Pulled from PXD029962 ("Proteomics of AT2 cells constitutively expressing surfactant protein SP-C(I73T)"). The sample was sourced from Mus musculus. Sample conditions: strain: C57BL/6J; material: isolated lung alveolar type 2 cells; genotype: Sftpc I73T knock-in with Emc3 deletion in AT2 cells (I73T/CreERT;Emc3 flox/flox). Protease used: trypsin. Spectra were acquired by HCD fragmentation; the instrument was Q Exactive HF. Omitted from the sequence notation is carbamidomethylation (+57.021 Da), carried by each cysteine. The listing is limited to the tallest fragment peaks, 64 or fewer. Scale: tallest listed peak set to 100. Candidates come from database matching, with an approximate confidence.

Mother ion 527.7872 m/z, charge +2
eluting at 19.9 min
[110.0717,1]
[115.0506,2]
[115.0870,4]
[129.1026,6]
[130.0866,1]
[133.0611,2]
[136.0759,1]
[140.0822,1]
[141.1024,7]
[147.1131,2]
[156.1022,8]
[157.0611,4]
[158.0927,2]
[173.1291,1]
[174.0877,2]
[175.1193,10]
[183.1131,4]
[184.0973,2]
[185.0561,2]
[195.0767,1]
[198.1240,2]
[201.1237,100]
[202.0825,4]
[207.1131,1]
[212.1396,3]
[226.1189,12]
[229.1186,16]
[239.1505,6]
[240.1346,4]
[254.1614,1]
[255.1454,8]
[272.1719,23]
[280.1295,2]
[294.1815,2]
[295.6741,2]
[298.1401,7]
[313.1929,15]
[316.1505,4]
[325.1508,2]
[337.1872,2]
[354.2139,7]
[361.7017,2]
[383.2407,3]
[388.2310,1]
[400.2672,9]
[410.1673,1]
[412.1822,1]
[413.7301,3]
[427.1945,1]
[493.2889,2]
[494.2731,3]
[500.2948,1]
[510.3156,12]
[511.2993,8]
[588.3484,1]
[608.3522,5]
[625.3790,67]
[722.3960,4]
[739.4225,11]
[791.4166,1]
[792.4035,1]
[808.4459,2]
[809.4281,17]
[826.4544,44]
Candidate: DISNPQKPR
P(correct): 99%
Precursor error: +3.0 ppm
Intensity explained: 83%
Measured neutral mass: 1053.560 Da
Cleavage: one end was not made by the enzyme
Order taken from the database: D1-I2, P5-Q6
Assignments: y1-NH3+ = 158.0927 | internal SN-CO = 174.0877 | y1+ = 175.1193 | internal PQ-CO = 198.1240 | a2+ = 201.1237 | internal SN = 202.0825 | internal PQ = 226.1189 | b2+ = 229.1186 | y2-H2O+ = 254.1614 | y2-NH3+ = 255.1454 | y2+ = 272.1719 | b3-H2O+ = 298.1401 | y5++ = 313.1929 | b3+ = 316.1505 | internal PQK = 354.2139 | y6-NH3++ = 361.7017 | y3-NH3+ = 383.2407 | y3+ = 400.2672 | b4-H2O+ = 412.1822 | y7++ = 413.7301 | internal SNPQ = 427.1945 | y4-H2O+ = 510.3156 | y4-NH3+ = 511.2993 | y5-NH3+ = 608.3522 | y5+ = 625.3790 | y6-NH3+ = 722.3960 | y6+ = 739.4225 | y7-H2O+ = 808.4459 | y7-NH3+ = 809.4281 | y7+ = 826.4544